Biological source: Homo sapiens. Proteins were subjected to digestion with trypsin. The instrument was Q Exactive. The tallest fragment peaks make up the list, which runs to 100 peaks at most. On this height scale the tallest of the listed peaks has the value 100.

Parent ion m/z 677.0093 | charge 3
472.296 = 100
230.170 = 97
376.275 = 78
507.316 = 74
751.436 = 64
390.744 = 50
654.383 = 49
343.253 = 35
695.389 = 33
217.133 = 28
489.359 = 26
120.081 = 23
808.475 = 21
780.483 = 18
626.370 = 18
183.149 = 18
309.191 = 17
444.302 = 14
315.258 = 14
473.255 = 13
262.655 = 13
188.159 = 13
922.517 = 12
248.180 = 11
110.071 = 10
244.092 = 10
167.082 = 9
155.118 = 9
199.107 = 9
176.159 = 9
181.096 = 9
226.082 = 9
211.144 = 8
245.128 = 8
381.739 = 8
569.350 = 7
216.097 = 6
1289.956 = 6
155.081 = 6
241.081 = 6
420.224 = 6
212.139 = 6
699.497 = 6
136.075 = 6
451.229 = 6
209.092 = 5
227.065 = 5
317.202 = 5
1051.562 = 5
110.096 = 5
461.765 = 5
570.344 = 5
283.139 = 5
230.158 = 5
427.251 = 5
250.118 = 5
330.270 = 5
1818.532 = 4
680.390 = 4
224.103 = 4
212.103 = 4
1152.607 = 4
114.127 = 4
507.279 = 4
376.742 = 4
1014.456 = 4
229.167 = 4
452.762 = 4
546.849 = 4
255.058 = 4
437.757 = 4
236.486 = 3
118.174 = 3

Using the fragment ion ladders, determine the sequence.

The precursor at m/z 677.0093, charge 3+, has a neutral mass of 2028.006 Da.

Take water plus a proton (19.018) as the start and read the y series from the C-terminus:
y1 376.275: +357.257 = K(+229.16)
y2 507.316: +131.041 = M
y3 654.383: +147.067 = F
y4 751.436: +97.053 = P
Spacing between the final y ion and MH+: 1277.58 = an open gap

Series: b; read from: N-terminus; start: a proton (1.007):
b1 343.253: +342.246 = L/I with the terminal +229.16
b2 472.296: +129.043 = E
b3 569.350: +97.054 = P
b4 626.370: +57.020 = G

Given the precursor mass, the b ion at 626.370 and the y ion at 751.436 break bonds that are 652.21 apart: an open gap

Result: [TMT6plex]-LEPG{652.21}PFMK[TMT6plex], incomplete where a mass is shown. Mass does not tell L from I, so L stands for either.

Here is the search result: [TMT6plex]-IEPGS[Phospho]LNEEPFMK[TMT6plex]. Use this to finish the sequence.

652.21 Da is S[Phospho]LNEE, whose residues add up to 652.211.
The whole peptide comes to 2028.004 Da, against 2028.006 measured.

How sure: firm
Labelled peaks: 120.081 Imm-F, 155.081 internal-PG, 216.097 internal-NE-CO, 217.133 internal-PF-CO, 226.082 internal-NE-H2O, 230.170 cleaved tag, 244.092 internal-NE, 245.128 internal-PF, 315.258 a(1), 343.253 b(1), 376.275 y(1), 444.302 a(2), 472.296 b(2), 507.316 y(2), 569.350 b(3), 626.370 b(4), 654.383 y(3), 695.389 b(5)-H3PO4, 751.436 y(4), 808.475 b(6)-H3PO4, 922.517 b(7)-H3PO4, 1051.562 b(8)-H3PO4